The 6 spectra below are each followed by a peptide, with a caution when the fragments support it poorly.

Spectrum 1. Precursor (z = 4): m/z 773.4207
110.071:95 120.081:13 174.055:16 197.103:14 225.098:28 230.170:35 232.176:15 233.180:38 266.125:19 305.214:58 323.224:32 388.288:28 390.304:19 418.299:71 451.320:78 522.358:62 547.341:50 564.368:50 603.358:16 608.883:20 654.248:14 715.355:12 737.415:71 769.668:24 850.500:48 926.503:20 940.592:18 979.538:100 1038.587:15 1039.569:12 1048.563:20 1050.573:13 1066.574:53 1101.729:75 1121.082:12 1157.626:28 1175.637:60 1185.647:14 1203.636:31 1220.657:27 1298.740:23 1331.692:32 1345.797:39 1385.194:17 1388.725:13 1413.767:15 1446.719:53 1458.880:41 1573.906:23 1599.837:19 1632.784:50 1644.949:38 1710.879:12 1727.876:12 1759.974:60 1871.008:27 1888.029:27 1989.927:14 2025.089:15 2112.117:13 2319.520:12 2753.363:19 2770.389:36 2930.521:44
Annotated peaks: 451.320 -> y1+ +K[TMTpro]; 522.358 -> y2+ +A; 1101.729 -> y4+ +FK[TMTpro]; 608.883 -> y5++ +D; 1345.797 -> y6+ +E; 1458.880 -> y7+ +I; 1573.906 -> y8+ +D; 1644.949 -> y9+ +A; 1759.974 -> y10+ +D; 1888.029 -> y11+ +Q; 2025.089 -> y12+ +H; 2112.117 -> y13+ +S; 1121.082 -> y14++ +E; 418.299 -> b1+ +[TMTpro]-I; 547.341 -> b2+ +E; 737.415 -> b3+ +W[Trp->Kynurenin]; 850.500 -> b4+ +L; 979.538 -> b5+ +E; 1066.574 -> b6+ +S; 1203.636 -> b7+ +H; 1331.692 -> b8+ +Q; 1446.719 -> b9+ +D; 1632.784 -> b11+ +AD; 1989.927 -> b14+ +IED; 1871.008 -> y11-NH3+; 1048.563 -> b6-H2O+; 715.355 -> b9-NH3++; 390.304 -> a1+; 1175.637 -> a7+; 197.103 -> internal SH-CO; 225.098 -> internal SH; 266.125 -> internal HQ; 110.071 -> H immonium; 120.081 -> F immonium; 305.214 -> whole tag
Proposed peptide: [TMTpro]-IEW[Trp->Kynurenin]LESHQDADIEDFK[TMTpro]AK[TMTpro] (confidence 90%)
Elemental formula: C120[13C]21H219N27[15N]6O43
Organism: Mus musculus

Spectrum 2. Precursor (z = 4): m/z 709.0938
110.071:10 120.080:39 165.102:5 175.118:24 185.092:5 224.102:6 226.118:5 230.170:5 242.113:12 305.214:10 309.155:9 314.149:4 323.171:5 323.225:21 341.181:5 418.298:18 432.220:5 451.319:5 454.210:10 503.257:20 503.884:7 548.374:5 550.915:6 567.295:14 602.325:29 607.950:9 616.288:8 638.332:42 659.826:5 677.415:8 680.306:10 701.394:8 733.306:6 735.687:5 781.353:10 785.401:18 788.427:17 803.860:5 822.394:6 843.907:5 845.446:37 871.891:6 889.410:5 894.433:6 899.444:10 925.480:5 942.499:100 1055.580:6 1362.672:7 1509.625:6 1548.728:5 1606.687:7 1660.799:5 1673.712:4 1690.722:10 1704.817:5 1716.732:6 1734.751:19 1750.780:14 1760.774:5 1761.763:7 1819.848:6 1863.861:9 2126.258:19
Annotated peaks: 175.118 -> y1+ +R; 432.220 -> y3+ +QE; 503.257 -> y4+ +A; 602.325 -> y5+ +V; 701.394 -> y6+ +V; 788.427 -> y7+ +S; 845.446 -> y8+ +G; 942.499 -> y9+ +P; 1055.580 -> y10+ +I; 1548.728 -> y15+; 1704.817 -> y17+ +GV; 418.298 -> b1+ +[+304.2071]-I; 567.295 -> b2+ +C[+45.9877]; 638.332 -> b3+ +A; 785.401 -> b4+ +F; 899.444 -> b5+ +N; 1509.625 -> b11+; 1606.687 -> b12+ +P; 925.480 -> y9-NH3+; 843.907 -> y17-H2O++; 1760.774 -> b14-H2O+; 224.102 -> internal PGS-H2O; 242.113 -> internal PGS; 341.181 -> internal PGSV; 120.080 -> F immonium; 305.214 -> whole tag; 1761.763 -> b14-H2O+ isotope
Proposed peptide: [TMTpro]-IC[Methylthio]AFNTEGVGEPATIPGSVVAQER with a calcium ion in place of two protons (+37.947 Da) (unlocalised) (confidence 40%)

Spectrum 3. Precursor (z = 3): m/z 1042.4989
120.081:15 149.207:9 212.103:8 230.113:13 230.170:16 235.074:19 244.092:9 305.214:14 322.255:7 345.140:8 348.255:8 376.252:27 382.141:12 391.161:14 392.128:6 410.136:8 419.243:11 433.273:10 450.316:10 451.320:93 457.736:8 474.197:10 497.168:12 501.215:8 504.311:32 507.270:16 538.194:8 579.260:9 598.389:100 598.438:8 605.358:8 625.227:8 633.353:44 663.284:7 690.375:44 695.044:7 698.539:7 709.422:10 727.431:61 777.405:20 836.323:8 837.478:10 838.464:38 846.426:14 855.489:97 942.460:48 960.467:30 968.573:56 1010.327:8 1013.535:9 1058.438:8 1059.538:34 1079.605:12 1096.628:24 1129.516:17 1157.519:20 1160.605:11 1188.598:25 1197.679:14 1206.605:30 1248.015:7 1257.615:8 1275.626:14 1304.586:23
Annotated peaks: 451.320 -> y1+ +K[TMTpro]; 598.389 -> y2+ +F; 727.431 -> y3+ +E; 855.489 -> y4+ +Q; 968.573 -> y5+ +I; 1096.628 -> y6+ +Q; 1197.679 -> y7+ +T; 376.252 -> b1+ +[TMTpro]-A; 433.273 -> b2+ +G; 504.311 -> b3+ +A; 633.353 -> b4+ +E; 690.375 -> b5+ +G; 777.405 -> b6+ +S; 1058.438 -> b8+ +S[Phospho]N; 1157.519 -> b9+ +V; 1304.586 -> b10+ +F; 709.422 -> y3-H2O+; 837.478 -> y4-H2O+; 838.464 -> y4-NH3+; 419.243 -> y4-H2O++; 1079.605 -> y6-NH3+; 846.426 -> b7-H3PO4+; 960.467 -> b8-H3PO4+; 1059.538 -> b9-H3PO4+; 1206.605 -> b10-H3PO4+; 348.255 -> a1+; 605.358 -> a4+; 1129.516 -> a9+; 212.103 -> internal QT-H2O; 230.113 -> internal QT; 235.074 -> internal SM[Oxidation]; 244.092 -> internal DQ; 345.140 -> internal DQT; 382.141 -> internal FSM[Oxidation]; 391.161 -> internal FDQ; 410.136 -> internal M[Oxidation]FD; 497.168 -> internal SM[Oxidation]FD; 538.194 -> internal M[Oxidation]FDQ; 120.081 -> F immonium; 305.214 -> whole tag
Proposed peptide: [TMTpro]-AGAEGSS[Phospho]NVFSM[Oxidation]FDQTQIQEFK[TMTpro] (confidence 95%)
Elemental formula: C121[13C]14H208N29[15N]4O47PS
Organism: Mus musculus

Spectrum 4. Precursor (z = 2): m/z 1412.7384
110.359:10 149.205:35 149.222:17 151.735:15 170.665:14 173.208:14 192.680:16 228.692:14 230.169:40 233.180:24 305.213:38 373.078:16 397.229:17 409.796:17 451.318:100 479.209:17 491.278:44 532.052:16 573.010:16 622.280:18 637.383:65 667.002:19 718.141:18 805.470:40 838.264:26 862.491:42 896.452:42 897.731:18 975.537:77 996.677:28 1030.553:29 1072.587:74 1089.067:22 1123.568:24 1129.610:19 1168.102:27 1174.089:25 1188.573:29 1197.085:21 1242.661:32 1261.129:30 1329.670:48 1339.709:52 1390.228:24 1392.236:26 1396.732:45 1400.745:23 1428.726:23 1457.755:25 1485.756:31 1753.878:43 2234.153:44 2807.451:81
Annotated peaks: 451.318 -> y1+ +K[TMTpro]; 637.383 -> y3+ +GE; 805.470 -> y5+ +PA; 862.491 -> y6+ +G; 975.537 -> y7+ +P[Oxidation]; 1072.587 -> y8+ +P; 1129.610 -> y9+ +G; 1242.661 -> y10+ +P[Oxidation]; 1339.709 -> y11+ +P; 1396.732 -> y12+ +G; 491.278 -> b2+ +[TMTpro]-GE; 1030.553 -> b8+; 1329.670 -> b11+ +P[Oxidation]GE; 1428.726 -> b12+ +V; 1485.756 -> b13+ +G; 1400.745 -> a12+; 1457.755 -> a13+; 305.213 -> whole tag
Proposed peptide: [TMTpro]-GETGPAGRP[Oxidation]GEVGPP[Oxidation]GPP[Oxidation]GPAGEK[TMTpro] (confidence 70%)

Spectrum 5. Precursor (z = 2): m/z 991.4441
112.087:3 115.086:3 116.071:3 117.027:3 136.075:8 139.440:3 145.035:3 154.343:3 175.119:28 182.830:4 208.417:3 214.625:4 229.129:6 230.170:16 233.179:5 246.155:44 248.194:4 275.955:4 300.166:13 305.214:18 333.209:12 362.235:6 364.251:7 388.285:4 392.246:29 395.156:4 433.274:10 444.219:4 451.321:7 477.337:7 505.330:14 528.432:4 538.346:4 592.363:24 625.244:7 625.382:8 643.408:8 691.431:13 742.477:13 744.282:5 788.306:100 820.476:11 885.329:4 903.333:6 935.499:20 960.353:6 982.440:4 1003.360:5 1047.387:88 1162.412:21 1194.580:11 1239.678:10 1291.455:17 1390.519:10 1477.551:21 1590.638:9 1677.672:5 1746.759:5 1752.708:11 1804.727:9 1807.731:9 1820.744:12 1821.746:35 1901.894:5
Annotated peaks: 175.119 -> y1+ +R; 246.155 -> y2+ +A; 625.244 -> y5+ +TC[+45.9877]E; 788.306 -> y6+ +Y; 903.333 -> y7+ +D; 960.353 -> y8+ +G; 1047.387 -> y9+ +S; 1162.412 -> y10+ +D; 1291.455 -> y11+ +E; 1390.519 -> y12+ +V; 1477.551 -> y13+ +S; 1590.638 -> y14+ +L; 392.246 -> b1+ +[+304.2071]-S; 505.330 -> b2+ +L; 592.363 -> b3+ +S; 691.431 -> b4+ +V; 820.476 -> b5+ +E; 935.499 -> b6+ +D; 1194.580 -> b9+ +SGD; 229.129 -> y2-NH3+; 885.329 -> y7-H2O+; 364.251 -> a1+; 477.337 -> a2+; 982.440 -> precursor-H2O++; 112.087 -> R-NH3 immonium; 136.075 -> Y immonium; 305.214 -> whole tag
Proposed peptide: [+304.2071]-SLSVEDSGDYTC[+45.9877]EAR (confidence 90%)
Organism: Mus musculus

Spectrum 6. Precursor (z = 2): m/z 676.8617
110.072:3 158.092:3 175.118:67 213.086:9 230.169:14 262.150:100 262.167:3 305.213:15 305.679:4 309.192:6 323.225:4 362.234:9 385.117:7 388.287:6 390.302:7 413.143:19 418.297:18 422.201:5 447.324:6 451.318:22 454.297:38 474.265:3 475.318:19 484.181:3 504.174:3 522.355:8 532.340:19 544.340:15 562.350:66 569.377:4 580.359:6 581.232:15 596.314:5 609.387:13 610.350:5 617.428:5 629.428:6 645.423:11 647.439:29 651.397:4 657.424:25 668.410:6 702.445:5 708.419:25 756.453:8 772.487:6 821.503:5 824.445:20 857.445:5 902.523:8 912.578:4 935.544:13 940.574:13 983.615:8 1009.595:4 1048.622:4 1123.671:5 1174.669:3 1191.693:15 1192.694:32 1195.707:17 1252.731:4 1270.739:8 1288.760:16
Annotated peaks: 175.118 -> y1+ +R; 262.150 -> y2+ +S; 413.143 -> y3+ +C[+47.9847]; 484.181 -> y4+ +A; 581.232 -> y5+ +P; 362.234 -> b1+ +[+304.2071]-G; 475.318 -> b2+ +L; 562.350 -> b3+ +S; 772.487 -> b5+ +LP; 940.574 -> b7+ +PA; 158.092 -> y1-NH3+; 544.340 -> b3-H2O+; 657.424 -> b4-H2O+; 447.324 -> a2+; 912.578 -> a7+; 504.174 -> internal PPAC[+47.9847]S; 305.213 -> whole tag
Proposed peptide: [+304.2071]-GLSLPPAC[+47.9847]SR (confidence 40%)

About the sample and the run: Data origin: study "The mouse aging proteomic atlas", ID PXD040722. The biological material was derived from Mus musculus. Digestion was done with trypsin. The experiment used Orbitrap Fusion Lumos as its mass spectrometer.